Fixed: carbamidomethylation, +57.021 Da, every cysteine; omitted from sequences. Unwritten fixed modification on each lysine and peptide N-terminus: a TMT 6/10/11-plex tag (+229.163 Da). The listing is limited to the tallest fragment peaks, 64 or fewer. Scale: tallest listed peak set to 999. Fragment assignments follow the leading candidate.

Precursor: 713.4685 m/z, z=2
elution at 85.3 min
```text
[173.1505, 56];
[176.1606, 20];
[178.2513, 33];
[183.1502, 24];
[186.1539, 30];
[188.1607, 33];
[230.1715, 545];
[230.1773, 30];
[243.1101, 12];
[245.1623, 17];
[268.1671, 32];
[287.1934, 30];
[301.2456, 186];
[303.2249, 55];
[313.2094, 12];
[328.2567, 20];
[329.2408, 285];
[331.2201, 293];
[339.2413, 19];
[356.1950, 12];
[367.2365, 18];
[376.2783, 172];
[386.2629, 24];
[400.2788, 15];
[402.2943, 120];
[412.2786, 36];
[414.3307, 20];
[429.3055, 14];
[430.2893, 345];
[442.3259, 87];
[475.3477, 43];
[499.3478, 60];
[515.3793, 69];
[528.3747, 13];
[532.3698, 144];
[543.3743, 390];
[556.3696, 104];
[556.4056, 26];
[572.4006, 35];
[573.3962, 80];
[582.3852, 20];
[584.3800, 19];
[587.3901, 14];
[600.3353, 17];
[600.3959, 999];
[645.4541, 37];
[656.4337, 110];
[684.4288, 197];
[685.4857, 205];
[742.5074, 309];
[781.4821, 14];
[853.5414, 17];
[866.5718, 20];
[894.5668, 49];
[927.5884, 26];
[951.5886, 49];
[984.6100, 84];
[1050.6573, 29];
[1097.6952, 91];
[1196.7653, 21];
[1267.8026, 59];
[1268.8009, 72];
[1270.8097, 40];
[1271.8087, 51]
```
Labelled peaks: y1 = 376.2783, y10 = 1097.6952, b1 = 329.2408, b2 = 400.2788, b10 = 1050.6573, y2-H2O = 429.3055, y2-NH3 = 430.2893, y3-H2O = 528.3747, y4-NH3 = 600.3959, a1 = 301.2456, int PAV = 268.1671, tag ion = 230.1715
Candidate: VAPAVAAAVAK - leaning; or VAPAVAAAAVK - doubtful
The peaks leave doubt about the order of one residue pair.
Observed mass: 1424.922 Da

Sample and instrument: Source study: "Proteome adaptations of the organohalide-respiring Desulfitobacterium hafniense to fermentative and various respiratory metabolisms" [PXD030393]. The sample was sourced from Desulfitobacterium hafniense DCB-2. Sample conditions: strain: DCB-2; material: cells; extract: OFF-Gel peptide fraction; fraction: 12. enzyme=trypsin. Fragmentation: HCD; instrument: Orbitrap Fusion Lumos.